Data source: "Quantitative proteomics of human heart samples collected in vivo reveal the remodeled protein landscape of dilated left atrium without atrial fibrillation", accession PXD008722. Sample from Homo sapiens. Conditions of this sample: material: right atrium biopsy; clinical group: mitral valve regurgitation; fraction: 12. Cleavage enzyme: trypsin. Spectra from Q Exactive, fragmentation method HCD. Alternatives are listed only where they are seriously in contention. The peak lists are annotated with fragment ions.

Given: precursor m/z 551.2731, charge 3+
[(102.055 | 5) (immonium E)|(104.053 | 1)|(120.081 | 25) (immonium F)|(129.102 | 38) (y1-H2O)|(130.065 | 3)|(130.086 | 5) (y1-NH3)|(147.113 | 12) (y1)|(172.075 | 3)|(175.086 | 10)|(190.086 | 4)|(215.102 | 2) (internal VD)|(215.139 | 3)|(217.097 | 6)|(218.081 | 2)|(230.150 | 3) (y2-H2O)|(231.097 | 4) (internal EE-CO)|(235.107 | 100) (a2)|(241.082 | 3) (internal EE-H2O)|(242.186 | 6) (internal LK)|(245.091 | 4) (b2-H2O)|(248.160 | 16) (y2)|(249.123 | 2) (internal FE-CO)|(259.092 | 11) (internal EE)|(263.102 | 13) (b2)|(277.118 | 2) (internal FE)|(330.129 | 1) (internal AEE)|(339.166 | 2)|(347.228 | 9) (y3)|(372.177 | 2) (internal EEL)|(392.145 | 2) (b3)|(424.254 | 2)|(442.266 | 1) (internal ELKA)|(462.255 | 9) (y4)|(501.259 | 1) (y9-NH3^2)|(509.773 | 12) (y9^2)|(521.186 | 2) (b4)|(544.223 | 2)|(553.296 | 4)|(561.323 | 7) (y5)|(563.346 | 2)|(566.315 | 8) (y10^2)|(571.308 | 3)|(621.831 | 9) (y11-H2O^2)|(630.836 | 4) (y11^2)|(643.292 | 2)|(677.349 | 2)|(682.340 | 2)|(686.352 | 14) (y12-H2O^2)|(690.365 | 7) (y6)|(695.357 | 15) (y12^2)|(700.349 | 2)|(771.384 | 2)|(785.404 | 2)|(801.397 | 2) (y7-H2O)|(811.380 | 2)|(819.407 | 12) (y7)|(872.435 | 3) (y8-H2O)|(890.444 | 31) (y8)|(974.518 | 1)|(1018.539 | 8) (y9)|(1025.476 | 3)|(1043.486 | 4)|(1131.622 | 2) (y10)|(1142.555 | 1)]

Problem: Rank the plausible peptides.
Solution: DFEELKAEEVDVTK
Probability: 0.99

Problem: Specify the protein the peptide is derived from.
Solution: Microtubule-associated protein 1B (MAP1B, P46821), residues 839 to 852.

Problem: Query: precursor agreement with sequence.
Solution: Referenced to the computed m/z of 551.2736, the error is -0.8 ppm.

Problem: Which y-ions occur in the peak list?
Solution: y1, y2, y3, y4, y5, y6, y7, y8, y9, y10, y11 and y12.